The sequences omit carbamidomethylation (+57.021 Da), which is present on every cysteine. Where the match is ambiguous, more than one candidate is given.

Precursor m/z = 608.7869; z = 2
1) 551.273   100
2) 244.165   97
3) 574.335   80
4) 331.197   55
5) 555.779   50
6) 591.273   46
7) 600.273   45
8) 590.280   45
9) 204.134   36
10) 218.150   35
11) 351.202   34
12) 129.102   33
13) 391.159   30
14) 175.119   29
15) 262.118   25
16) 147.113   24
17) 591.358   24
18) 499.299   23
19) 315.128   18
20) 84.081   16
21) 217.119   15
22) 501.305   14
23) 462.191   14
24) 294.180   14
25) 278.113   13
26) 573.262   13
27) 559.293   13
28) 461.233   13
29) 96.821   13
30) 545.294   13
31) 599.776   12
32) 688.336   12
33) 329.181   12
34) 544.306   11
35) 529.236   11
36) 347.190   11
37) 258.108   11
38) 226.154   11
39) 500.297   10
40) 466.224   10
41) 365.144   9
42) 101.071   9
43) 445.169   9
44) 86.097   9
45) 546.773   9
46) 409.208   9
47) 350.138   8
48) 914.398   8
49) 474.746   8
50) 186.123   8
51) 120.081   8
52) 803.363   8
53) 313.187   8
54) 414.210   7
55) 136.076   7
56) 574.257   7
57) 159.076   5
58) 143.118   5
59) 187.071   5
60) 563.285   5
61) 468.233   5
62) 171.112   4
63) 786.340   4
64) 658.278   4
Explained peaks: {"551.273": "y9++", "600.273": "prec-NH3++", "175.119": "y1+", "559.293": "y4+", "599.776": "prec-H2O++", "688.336": "y5+", "529.236": "b5+", "258.108": "b3+", "101.071": "immonium Q", "914.398": "b8+", "803.363": "y6+", "414.210": "b4+", "159.076": "a2+", "187.071": "b2+", "786.340": "b7+", "658.278": "b6+"}
Top hit: DAARDEQQQR
Match probability: 99%
Alternative assignments: none
PTMs: none
Calculated monoisotopic mass: 1215.5592 Da
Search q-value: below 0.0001
Observed mass: 1215.559 Da
Stretches of unproven order: none

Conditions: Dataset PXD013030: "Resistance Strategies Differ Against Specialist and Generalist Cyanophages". Conditions of this sample: organism: Synechococcus; treatment: cyanophage infection. Digest: trypsin. Spectra were acquired by HCD fragmentation; the instrument was Q Exactive.